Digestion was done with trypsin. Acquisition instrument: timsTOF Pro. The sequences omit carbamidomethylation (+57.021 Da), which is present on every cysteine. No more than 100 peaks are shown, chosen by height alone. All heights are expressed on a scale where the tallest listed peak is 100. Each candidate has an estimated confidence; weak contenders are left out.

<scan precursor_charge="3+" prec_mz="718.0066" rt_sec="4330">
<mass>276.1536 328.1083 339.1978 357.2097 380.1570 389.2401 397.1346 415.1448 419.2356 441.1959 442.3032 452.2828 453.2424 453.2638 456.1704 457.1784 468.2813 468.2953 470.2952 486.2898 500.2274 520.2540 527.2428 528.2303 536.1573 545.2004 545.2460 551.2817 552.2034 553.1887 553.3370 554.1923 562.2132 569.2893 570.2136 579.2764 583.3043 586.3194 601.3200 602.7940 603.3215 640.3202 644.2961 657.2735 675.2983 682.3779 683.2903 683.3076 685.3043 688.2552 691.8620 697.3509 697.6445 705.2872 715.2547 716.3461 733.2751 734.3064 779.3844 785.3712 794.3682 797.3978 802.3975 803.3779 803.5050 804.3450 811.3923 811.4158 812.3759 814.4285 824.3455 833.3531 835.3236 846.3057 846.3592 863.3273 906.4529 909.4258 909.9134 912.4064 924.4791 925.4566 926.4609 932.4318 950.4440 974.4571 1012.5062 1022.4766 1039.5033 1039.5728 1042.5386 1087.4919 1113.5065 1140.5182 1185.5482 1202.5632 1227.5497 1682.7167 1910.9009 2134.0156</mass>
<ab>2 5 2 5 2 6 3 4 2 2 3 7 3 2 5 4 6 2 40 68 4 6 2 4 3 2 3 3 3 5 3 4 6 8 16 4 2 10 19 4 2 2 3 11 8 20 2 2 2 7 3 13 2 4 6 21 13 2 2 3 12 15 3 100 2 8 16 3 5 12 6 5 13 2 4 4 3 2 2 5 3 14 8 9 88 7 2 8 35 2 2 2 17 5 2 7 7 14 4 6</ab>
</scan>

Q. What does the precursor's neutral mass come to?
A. It is 2150.998 Da, since (m/z − 1.00728) × 3 gives that value.

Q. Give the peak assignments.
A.
276.1536 y2 +EK
389.2401 y3 +L
486.2898 y4 +P
601.3200 y5 +D
716.3461 y6 +D
803.3779 y7 +S
950.4440 y8 +F
1113.5065 y9 +Y
1227.5497 y10 +N
1682.7167 y14
357.2097 b3 +DIK
470.2952 b4 +I
682.3779 b6 +PD
797.3978 b7 +D
925.4566 b8 +Q
1039.5033 b9 +N
520.2540 b9++
1202.5632 b10 +Y
468.2813 y4-H2O
583.3043 y5-H2O
785.3712 y7-H2O
932.4318 y8-H2O
833.3531 y14-NH3++
339.1978 b3-H2O
452.2828 b4-H2O
453.2638 b4-NH3
779.3844 b7-H2O
1022.4766 b9-NH3
1185.5482 b10-NH3
442.3032 a4
415.1448 internal-SDDP
441.1959 internal-IPDD
456.1704 internal-PDDQ
570.2136 internal-PDDQN
733.2751 internal-PDDQNY
926.4609 b8 isotope

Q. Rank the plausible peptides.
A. DIKIPDDQNYFSDDPLEK
Estimated confidence: almost certain
Other contenders: none close

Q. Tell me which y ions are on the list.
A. y2, y3, y4, y5, y6, y7, y8, y9, y10 and y14.

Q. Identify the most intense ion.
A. The signal at m/z 803.3779 corresponds to y7, namely the last 7 residues (SDDPLEK), charge 1+.

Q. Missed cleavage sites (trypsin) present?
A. The chain stayed uncut after K3, which makes 1.